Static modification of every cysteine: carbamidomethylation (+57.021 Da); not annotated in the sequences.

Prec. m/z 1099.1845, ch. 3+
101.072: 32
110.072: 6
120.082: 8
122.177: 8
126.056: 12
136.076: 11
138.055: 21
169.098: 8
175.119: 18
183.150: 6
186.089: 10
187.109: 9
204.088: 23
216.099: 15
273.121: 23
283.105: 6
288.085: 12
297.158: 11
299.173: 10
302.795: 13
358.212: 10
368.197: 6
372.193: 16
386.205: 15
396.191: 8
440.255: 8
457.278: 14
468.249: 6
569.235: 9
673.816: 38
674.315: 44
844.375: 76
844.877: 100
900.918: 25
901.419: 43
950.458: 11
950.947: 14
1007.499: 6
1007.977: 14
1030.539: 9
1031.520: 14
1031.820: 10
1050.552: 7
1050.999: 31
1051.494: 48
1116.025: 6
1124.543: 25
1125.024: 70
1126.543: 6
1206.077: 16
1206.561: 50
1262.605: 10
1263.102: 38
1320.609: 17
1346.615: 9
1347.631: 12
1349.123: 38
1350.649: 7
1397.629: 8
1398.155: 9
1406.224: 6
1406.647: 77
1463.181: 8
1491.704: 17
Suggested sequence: VSQGLNGDLYFSN(deam)VLPEDTREDYICYAR
Probability correct: 0.80
Neutral mass: 3294.532 Da
Annotated peaks: 101.072 = imm Q, 120.082 = imm F, 136.076 = imm Y, 169.098 = b2-H2O, 175.119 = y1, 186.089 = QG internal, 187.109 = b2, 216.099 = SQ internal, 273.121 = SQG internal, 297.158 = b3-H2O, 299.173 = QGL internal, 372.193 = b4, 386.205 = SQGL internal, 468.249 = b5-NH3, 673.816 = y10 2+, 674.315 = y10 2+ isotope, 844.375 = y13 2+, 844.877 = y13 2+ isotope, 900.918 = y14 2+, 901.419 = y14 2+ isotope, 950.458 = y15 2+, 1007.977 = y16 2+, 1051.494 = y17 2+, 1116.025 = y18-H2O 2+, 1125.024 = y18 2+, 1206.561 = y19 2+, 1263.102 = y20 2+, 1320.609 = y21 2+, 1346.615 = y10, 1349.123 = y22 2+, 1397.629 = y23-NH3 2+

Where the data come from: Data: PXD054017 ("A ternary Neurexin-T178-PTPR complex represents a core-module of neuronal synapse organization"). Organisms in this study: Mus musculus and Rattus norvegicus. The proteins were cleaved with trypsin. The experiment used HCD for fragmentation.